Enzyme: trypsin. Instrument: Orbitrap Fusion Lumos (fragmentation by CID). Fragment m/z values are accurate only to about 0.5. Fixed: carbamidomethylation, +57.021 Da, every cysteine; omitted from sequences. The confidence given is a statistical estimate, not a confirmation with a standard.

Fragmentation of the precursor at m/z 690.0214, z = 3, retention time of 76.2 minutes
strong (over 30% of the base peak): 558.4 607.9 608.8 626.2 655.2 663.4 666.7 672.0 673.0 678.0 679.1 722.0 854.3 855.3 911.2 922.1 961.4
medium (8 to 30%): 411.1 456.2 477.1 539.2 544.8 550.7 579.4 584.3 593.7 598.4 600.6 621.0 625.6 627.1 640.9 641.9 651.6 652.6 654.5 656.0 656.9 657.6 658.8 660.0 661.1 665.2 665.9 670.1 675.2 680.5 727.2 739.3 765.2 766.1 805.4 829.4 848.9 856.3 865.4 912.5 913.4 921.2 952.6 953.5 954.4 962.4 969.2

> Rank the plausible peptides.
  LIDRPCGVGFVDLSQYTK (99%)

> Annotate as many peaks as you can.
411.1 [y(3)+] | 456.2 [b(8)++] | 539.2 [y(4)+] | 550.7 [y(9)++] | 558.4 [b(10)++] | 579.4 [y(10)++] | 607.9 [b(11)++] | 626.2 [y(5)+] | 657.6 [y(12)++] | 665.2 [b(12)++] | 722.0 [b(13)++] | 739.3 [y(6)+] | 765.2 [b(14)++] | 829.4 [b(15)++] | 854.3 [y(7)+] | 855.3 [y(7)+ isotope] | 911.2 [b(8)+ or b(16)++] | 961.4 [b(17)++]

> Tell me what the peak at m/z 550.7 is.
The ion observed at m/z 550.7 is y(9)++. It represents the last 9 residues (FVDLSQYTK), charge 2+.

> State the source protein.
Peptidase S1 domain-containing protein (PMACD_LOCUS9467, A0A821TSI7, Pieris macdunnoughi), residues 237 to 254.